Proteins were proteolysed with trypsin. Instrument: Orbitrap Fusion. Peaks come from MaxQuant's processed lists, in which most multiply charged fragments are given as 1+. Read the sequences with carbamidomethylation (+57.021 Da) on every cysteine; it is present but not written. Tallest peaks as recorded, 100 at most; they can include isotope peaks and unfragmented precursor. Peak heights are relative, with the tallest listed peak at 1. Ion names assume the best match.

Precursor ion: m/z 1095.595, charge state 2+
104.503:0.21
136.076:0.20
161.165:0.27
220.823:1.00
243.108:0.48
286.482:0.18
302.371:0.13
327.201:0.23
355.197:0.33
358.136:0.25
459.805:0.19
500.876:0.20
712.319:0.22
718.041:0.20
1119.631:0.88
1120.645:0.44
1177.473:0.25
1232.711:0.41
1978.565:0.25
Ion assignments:
ion	m/z
y11	1119.63
y12 +L	1232.71
b2 +NQ	243.11
b3 +D	358.14
b7	712.32
int(PSGI)	355.20
immonium Y	136.08
Best candidate: NQDPSGIFVLPAYSAVTVIAK [90%]
Modified residues: none | Elemental formula: C101H160N24O30 | Theoretical neutral mass: 2189.1732 Da | Intensity explained: 44% | Cleavages seen: 5 of 20